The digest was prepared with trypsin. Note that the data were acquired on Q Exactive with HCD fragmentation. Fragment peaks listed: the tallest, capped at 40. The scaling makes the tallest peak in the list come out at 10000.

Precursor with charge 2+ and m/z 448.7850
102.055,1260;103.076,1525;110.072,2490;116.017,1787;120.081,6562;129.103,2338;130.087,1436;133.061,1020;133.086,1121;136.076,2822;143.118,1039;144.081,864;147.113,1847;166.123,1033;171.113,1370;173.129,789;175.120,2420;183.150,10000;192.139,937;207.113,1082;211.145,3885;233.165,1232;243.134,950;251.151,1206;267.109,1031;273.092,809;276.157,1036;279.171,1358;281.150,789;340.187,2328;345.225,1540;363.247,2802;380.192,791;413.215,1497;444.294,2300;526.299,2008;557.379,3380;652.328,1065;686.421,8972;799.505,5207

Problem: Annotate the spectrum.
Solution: 175.120 is y1 | 345.225 is y3 | 444.294 is y4 | 557.379 is y5 | 686.421 is y6 | 799.505 is y7 | 211.145 is b2 | 340.187 is b3 | 183.150 is a2 | 143.118 is int(GL-CO) | 171.113 is int(GL) | 243.134 is int(LE) | 102.055 is immonium E

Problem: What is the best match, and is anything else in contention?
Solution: PLEIVGLR
Posterior probability: 0.99

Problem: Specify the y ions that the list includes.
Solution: y1, y3, y4, y5, y6 and y7.

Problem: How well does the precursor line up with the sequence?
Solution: Computed m/z 448.7818, giving +7.1 ppm error.

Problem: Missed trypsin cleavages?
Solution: No missed sites.

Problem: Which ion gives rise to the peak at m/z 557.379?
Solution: The signal at m/z 557.379 is annotated y5: the last 5 residues (IVGLR), charge 1+.